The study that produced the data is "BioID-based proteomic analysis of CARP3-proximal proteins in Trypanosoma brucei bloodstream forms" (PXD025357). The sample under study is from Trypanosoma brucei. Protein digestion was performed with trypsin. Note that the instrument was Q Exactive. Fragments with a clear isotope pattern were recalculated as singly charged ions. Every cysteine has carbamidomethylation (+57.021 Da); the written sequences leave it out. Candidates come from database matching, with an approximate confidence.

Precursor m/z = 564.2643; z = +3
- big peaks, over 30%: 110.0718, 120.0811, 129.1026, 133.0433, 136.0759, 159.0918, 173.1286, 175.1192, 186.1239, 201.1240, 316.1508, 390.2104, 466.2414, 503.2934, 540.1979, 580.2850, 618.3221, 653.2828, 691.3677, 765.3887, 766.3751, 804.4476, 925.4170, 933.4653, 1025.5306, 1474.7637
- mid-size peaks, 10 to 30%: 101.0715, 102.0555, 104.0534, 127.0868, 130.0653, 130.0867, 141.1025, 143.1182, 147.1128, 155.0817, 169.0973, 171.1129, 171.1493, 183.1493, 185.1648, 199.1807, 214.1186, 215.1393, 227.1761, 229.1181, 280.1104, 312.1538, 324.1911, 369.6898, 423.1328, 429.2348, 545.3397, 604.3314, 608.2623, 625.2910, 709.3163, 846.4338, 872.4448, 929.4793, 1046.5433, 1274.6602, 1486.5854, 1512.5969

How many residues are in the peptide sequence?
Its length is 14 residues.

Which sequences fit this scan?
NCHGALICFDLTNR [confident]

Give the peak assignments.
175.1192 is y1; 390.2104 is y3; 503.2934 is y4; 618.3221 is y5; 765.3887 is y6; 925.4170 is y7; 540.1979 is b5; 653.2828 is b6; 625.2910 is a6; 423.1328 is CFD internal; 110.0718 is immonium H; 120.0811 is immonium F; 133.0433 is immonium C(cam)

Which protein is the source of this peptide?
Small GTP-binding protein Rab7, putative (Tb08.4A8.230, D6XLJ7), residues 81 to 94.

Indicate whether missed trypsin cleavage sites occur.
None.